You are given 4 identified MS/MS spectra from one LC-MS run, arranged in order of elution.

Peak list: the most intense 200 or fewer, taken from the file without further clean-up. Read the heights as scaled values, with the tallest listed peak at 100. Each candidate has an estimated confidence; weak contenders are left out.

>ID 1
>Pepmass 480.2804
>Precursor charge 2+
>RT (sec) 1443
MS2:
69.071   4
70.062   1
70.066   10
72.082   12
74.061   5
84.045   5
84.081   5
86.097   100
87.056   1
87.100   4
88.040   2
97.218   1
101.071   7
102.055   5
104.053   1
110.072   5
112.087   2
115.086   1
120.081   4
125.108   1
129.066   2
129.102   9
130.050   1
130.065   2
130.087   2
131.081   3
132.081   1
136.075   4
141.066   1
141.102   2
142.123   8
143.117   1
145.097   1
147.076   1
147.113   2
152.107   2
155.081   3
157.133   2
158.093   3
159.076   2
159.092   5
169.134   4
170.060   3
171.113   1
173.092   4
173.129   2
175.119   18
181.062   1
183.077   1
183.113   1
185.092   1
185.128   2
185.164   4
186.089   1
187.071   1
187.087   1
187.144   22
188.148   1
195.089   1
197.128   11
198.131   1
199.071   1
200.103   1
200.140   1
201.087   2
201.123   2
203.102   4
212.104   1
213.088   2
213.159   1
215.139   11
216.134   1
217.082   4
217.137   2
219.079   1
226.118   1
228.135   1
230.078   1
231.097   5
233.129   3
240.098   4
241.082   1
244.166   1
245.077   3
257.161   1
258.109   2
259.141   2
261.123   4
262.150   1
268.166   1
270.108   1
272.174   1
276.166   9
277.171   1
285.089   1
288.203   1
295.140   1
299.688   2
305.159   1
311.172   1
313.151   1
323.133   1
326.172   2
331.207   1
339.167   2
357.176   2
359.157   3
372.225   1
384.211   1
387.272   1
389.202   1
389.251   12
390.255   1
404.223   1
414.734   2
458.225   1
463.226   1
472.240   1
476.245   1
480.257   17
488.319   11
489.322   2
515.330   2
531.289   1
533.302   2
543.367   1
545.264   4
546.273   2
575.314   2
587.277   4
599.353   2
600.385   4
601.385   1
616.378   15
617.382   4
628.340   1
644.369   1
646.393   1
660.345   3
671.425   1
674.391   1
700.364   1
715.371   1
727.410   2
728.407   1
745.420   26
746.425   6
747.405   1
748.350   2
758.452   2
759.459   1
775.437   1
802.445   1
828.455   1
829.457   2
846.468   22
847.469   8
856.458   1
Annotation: 72.082 (immonium V), 74.061 (immonium T), 84.045 (immonium E-H2O), 86.097 (immonium L/I), 87.100 (immonium L/I isotope), 101.071 (immonium Q), 102.055 (immonium E), 112.087 (immonium R-NH3), 158.093 (y1-NH3+), 175.119 (y1+), 185.164 (internal-VI-CO), 187.144 (a2+), 188.148 (a2+ isotope), 197.128 (b2-H2O+), 198.131 (b2-H2O+ isotope), 200.140 (internal-QV-CO), 203.102 (internal-TE-CO), 213.088 (internal-TE-H2O), 213.159 (internal-VI), 215.139 (b2+), 228.135 (internal-QV), 231.097 (internal-TE), 240.098 (internal-EQ-H2O), 258.109 (internal-EQ), 259.141 (y2-NH3+), 276.166 (y2+), 277.171 (y2+ isotope), 299.688 (y5-H2O++), 326.172 (b3-H2O+), 339.167 (internal-EQV-H2O), 357.176 (internal-EQV), 359.157 (internal-TEQ), 372.225 (y3-NH3+), 389.251 (y3+), 390.255 (y3+ isotope), 414.734 (y7-H2O++), 458.225 (internal-TEQV), 472.240 (b4+), 488.319 (y4+), 489.322 (y4+ isotope), 599.353 (y5-NH3+), 616.378 (y5+), 617.382 (y5+ isotope), 727.410 (y6-H2O+), 728.407 (y6-H2O+ isotope), 745.420 (y6+), 746.425 (y6+ isotope), 828.455 (y7-H2O+), 846.468 (y7+), 847.469 (y7+ isotope)
Call: ITEQVITR
P(correct): 0.99
Modifications: none
Calculated mass: 958.5447 Da
Observed mass: 958.546 Da

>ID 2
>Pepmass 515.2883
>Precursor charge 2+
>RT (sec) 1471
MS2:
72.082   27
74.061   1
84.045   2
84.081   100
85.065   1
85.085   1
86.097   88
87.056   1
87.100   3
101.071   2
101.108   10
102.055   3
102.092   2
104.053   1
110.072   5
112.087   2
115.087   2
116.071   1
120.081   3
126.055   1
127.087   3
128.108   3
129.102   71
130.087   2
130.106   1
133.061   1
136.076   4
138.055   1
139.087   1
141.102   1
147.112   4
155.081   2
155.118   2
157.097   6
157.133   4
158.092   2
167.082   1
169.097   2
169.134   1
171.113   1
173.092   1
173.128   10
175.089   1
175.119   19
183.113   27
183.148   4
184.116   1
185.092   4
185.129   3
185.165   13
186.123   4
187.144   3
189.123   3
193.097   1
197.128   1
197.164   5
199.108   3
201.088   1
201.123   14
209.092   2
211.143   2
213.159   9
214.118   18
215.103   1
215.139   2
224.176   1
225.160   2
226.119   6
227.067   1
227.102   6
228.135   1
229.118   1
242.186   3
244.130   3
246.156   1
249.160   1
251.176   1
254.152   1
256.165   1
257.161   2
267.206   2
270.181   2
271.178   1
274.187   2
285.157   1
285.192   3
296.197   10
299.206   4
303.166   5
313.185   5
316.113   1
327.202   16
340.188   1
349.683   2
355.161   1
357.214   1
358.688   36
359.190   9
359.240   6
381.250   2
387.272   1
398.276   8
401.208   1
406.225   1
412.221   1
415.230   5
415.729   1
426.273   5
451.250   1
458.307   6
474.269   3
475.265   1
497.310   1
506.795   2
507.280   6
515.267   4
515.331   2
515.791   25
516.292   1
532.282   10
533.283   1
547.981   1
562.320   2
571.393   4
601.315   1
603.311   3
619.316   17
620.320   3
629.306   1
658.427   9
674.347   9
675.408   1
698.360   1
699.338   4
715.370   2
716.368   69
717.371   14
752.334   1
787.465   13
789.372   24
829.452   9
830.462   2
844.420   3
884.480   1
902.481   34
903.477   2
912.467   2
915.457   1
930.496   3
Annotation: 72.082 (immonium V), 74.061 (immonium T), 84.045 (immonium Q-NH3), 86.097 (immonium L/I), 87.100 (immonium L/I isotope), 101.071 (immonium Q), 112.087 (immonium R-NH3), 157.097 (internal-PS-CO), 158.092 (y1-NH3+), 167.082 (internal-PS-H2O), 173.128 (a2+), 175.119 (y1+), 183.113 (b2-H2O+), 183.148 (internal-LP-CO), 184.116 (b2-H2O+ isotope), 185.092 (internal-PS), 187.144 (internal-TL-CO), 197.128 (internal-TL-H2O), 201.123 (b2+), 211.143 (internal-LP), 215.139 (internal-TL), 246.156 (y2+), 296.197 (b3-H2O+), 349.683 (y7-H2O++), 358.688 (y7++), 359.190 (y7++ isotope), 406.225 (y8-H2O++), 415.230 (y8++), 415.729 (y8++ isotope), 475.265 (y4+), 532.282 (y5+), 533.283 (y5+ isotope), 619.316 (y6+), 620.320 (y6+ isotope), 698.360 (y7-H2O+), 699.338 (y7-NH3+), 716.368 (y7+), 717.371 (y7+ isotope), 829.452 (y8+), 830.462 (y8+ isotope), 930.496 (y9+)
Call: VTLPSGTQAR
P(correct): 0.99
Modifications: none
Calculated mass: 1028.5615 Da
Observed mass: 1028.562 Da
Likely co-fragmented peptide: KDESIAIVR (2+, m/z 515.80): 244.130 (b2+), 274.187 (y2+), 387.272 (y3+), 458.307 (y4+), 571.393 (y5+), 658.427 (y6+), 787.465 (y7+)

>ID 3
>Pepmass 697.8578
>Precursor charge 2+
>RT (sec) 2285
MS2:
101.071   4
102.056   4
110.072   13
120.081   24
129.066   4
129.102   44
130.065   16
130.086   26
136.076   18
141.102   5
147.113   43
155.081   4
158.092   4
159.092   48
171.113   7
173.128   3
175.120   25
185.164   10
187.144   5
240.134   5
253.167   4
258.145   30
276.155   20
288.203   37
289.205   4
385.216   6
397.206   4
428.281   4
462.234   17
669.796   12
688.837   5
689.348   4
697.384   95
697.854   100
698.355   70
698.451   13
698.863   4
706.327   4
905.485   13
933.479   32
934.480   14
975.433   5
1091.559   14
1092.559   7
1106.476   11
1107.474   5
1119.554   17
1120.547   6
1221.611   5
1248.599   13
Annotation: 102.056 (immonium E), 129.102 (y1-H2O+), 130.086 (y1-NH3+), 136.076 (immonium Y), 147.113 (y1+), 159.092 (immonium W), 253.167 (b2-NH3+), 258.145 (y2-H2O+), 276.155 (y2+), 385.216 (b3+), 462.234 (y3+), 689.348 (precursor-NH3++), 697.854 (precursor++), 698.355 (precursor++ isotope), 905.485 (a8+), 933.479 (b8+), 934.480 (b8+ isotope), 1091.559 (a9+), 1092.559 (a9+ isotope), 1119.554 (b9+), 1248.599 (b10+)
Call: IRDIYNSAWEK
P(correct): 0.90
Modifications: none
Calculated mass: 1393.6990 Da
Observed mass: 1393.701 Da

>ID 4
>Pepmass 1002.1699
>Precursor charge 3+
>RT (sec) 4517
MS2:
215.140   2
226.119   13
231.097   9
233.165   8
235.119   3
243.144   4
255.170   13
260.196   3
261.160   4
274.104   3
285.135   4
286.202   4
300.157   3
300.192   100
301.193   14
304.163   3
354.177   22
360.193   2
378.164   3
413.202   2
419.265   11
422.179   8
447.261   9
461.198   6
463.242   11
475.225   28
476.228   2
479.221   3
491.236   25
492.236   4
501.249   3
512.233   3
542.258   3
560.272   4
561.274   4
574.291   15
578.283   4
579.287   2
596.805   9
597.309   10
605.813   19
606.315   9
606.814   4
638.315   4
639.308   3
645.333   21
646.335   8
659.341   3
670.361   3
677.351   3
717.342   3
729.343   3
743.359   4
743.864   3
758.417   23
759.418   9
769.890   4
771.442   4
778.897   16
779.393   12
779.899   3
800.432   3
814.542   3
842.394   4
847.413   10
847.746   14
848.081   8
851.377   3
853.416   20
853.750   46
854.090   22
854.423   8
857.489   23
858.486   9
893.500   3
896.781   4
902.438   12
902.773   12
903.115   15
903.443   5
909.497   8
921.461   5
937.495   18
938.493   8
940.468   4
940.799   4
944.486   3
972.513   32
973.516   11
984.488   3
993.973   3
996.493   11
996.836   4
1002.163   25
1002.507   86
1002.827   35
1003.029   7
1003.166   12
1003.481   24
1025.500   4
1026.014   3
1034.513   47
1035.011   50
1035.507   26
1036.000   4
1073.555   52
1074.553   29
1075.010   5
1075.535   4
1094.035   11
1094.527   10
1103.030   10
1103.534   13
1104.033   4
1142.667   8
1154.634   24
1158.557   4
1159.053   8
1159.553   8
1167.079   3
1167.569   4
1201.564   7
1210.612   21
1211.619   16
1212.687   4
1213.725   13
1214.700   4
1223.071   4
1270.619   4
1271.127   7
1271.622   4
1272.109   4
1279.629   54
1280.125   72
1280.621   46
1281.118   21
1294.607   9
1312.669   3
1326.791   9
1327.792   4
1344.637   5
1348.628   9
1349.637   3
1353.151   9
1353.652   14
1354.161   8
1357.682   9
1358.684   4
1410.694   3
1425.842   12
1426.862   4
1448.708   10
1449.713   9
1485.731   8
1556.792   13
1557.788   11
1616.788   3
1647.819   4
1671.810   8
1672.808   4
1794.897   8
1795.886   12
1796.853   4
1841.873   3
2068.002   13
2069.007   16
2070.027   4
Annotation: 226.119 (internal-PQ), 233.165 (internal-LF-CO), 235.119 (internal-HP), 261.160 (internal-LF), 285.135 (internal-FH), 300.157 (internal-EGI), 300.192 (b3+), 301.193 (b3+ isotope), 304.163 (y2+), 354.177 (internal-PQQ), 419.265 (a4+), 447.261 (b4+), 475.225 (y4+), 476.228 (y4+ isotope), 491.236 (internal-PQQH), 492.236 (internal-PQQH isotope), 501.249 (internal-FPQQ), 512.233 (internal-PEGID), 574.291 (y5+), 596.805 (y11-H2O++), 597.309 (y11-NH3++), 605.813 (y11++), 606.315 (y11++ isotope), 606.814 (y11++ 2nd isotope), 645.333 (y6+), 646.335 (y6+ isotope), 758.417 (y7+), 759.418 (y7+ isotope), 769.890 (y15-H2O++), 778.897 (y15++), 779.393 (y15++ isotope), 779.899 (y15++ 2nd isotope), 800.432 (b7+), 857.489 (y8+), 858.486 (y8+ isotope), 902.438 (y25+++), 902.773 (y25+++ isotope), 903.115 (y25+++ 2nd isotope), 903.443 (y25+++ 3rd isotope), 909.497 (a8+), 921.461 (y18++), 937.495 (b8+), 938.493 (b8+ isotope), 972.513 (y9+), 973.516 (y9+ isotope), 996.493 (precursor-NH3+++), 996.836 (precursor-NH3+++ isotope), 1002.163 (precursor+++), 1025.500 (y20-H2O++), 1034.513 (y20++), 1035.011 (y20++ isotope), 1035.507 (y20++ 2nd isotope), 1036.000 (y20++ 3rd isotope), 1073.555 (y10+), 1074.553 (y10+ isotope), 1094.035 (y21-H2O++), 1094.527 (y21-H2O++ isotope), 1103.030 (y21++), 1103.534 (y21++ isotope), 1104.033 (y21++ 2nd isotope), 1158.557 (y22-NH3++), 1159.053 (y22-NH3++ isotope), 1159.553 (y22-NH3++ 2nd isotope), 1167.079 (y22++), 1210.612 (y11+), 1211.619 (y11+ isotope), 1270.619 (y24-H2O++), 1271.127 (y24-NH3++), 1271.622 (y24-NH3++ isotope), 1279.629 (y24++), 1280.125 (y24++ isotope), 1280.621 (y24++ 2nd isotope), 1281.118 (y24++ 3rd isotope), 1344.637 (y25-NH3++), 1353.151 (y25++), 1353.652 (y25++ isotope), 1354.161 (y25++ 2nd isotope), 1357.682 (y12+), 1358.684 (y12+ isotope), 1410.694 (y13-H2O+), 1448.708 (b13+), 1449.713 (b13+ isotope), 1485.731 (y14+), 1556.792 (y15+), 1557.788 (y15+ isotope), 1647.819 (b16+), 1671.810 (y16+), 1672.808 (y16+ isotope), 1794.897 (b17+), 1795.886 (b17+ isotope), 2068.002 (y20+), 2069.007 (y20+ isotope), 2070.027 (y20+ 2nd isotope)
Call: SVLFPQQHPEGIDAGAFHTDVLAVGNER
P(correct): 0.99
Modifications: none
Calculated mass: 3003.4839 Da
Observed mass: 3003.488 Da

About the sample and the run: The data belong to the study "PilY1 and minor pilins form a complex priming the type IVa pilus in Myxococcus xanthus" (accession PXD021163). Taxon: Myxococcus xanthus DK 1622. The protein sample was treated with trypsin for digestion. Instrument for these spectra: Q Exactive.